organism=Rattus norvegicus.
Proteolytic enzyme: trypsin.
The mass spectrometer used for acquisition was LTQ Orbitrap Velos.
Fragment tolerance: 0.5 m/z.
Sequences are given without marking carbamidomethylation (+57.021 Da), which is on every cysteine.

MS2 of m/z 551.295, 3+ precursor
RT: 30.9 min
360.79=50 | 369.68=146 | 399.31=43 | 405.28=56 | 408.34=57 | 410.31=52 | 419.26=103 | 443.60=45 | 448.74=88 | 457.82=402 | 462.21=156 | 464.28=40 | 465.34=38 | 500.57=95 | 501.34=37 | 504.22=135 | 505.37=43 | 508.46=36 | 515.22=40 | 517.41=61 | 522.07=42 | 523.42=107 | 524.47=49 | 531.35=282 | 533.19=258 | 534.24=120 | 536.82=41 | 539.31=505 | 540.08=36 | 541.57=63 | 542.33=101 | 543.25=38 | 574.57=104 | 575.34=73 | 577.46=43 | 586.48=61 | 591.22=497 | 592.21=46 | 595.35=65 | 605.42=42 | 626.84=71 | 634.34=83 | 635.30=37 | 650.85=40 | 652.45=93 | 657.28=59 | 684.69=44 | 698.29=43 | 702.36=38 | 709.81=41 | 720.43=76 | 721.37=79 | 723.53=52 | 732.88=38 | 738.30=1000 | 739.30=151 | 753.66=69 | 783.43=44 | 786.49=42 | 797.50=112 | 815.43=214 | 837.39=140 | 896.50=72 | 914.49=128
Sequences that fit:
- EKPLALYVFSNNEK (prob. 0.99)
PTMs: none
Molecular formula: C76H118N18O23
Theoretical neutral mass: 1650.8617 Da
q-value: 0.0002
From protein: Aldehyde dehydrogenase, dimeric NADP-preferring (Aldh3a1, P11883)
Taxon: Rattus norvegicus
Observed mass: 1650.863 Da
Order not fixed by the main ion series: E1-A5, N11-K14
Interpreted peaks: 504.22 is y4 | 591.22 is y5 | 738.30 is y6 | 369.68 is y6(2+) | 837.39 is y7 | 419.26 is y7(2+) | 500.57 is y8(2+) | 539.31 is b5 | 652.45 is b6 | 815.43 is b7 | 914.49 is b8 | 457.82 is b8(2+) | 531.35 is b9(2+) | 634.34 is b6-H2O | 448.74 is b8-H2O(2+) | 505.37 is y4 M+1 | 592.21 is y5 M+1 | 635.30 is b6-H2O M+1 | 739.30 is y6 M+1